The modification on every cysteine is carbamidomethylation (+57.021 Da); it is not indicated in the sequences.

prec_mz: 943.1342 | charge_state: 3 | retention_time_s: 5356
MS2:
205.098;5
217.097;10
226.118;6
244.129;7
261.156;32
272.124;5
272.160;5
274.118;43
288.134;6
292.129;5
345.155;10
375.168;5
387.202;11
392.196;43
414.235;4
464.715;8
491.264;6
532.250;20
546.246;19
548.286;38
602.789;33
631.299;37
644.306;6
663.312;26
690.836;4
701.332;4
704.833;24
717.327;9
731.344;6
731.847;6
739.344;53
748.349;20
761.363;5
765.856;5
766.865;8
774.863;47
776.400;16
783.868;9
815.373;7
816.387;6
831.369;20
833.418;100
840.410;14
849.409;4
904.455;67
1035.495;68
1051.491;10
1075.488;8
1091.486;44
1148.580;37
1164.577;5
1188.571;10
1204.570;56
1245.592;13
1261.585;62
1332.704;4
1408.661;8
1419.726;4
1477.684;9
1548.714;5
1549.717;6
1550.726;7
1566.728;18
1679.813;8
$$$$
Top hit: PFDPLM[+15.9949]NPYLGFSALLMAGLDGVMNK
Confidence in the match: about even
Lower-ranked matches: FPDPLM[+15.9949]NPYLGFSALLMAGLDGVMNK [less likely]
Two adjacent residues could be the other way round.
Fragment assignments (best match): internal-GF 205.098 | y2-NH3 244.129 | y2 261.156 | internal-DGV 272.124 | internal-SAL 272.160 | internal-GFS-H2O 274.118 | internal-GFS 292.129 | y3-NH3 375.168 | y3 392.196 | y4 491.264 | y5 548.286 | y6 663.312 | b6 717.327 | y7 776.400 | y8-NH3 816.387 | b7 831.369 | y8 833.418 | y9 904.455 | y10 1035.495 | b9 1091.486 | y11 1148.580 | b10 1204.570 | b11 1261.585 | y13 1332.704 | b12 1408.661 | y14 1419.726 | b13-H2O 1477.684 | b14-H2O 1548.714 | b14-H2O isotope 1549.717 | b14-H2O 2nd isotope 1550.726 | b14 1566.728 | b15 1679.813

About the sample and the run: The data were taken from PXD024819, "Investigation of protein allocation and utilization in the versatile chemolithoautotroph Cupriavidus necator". The origin of the sample is Cupriavidus necator H16. Sample details: strain: H16 (DSM 428); genome: GCA_000009285.2; material: whole cells; setting: chemostat steady state; medium: minimal medium, ammonium limitation (fructose carbon source); dilution rate: 0.20 per hour. The peptides result from digestion with trypsin. Setup: Q Exactive HF, HCD.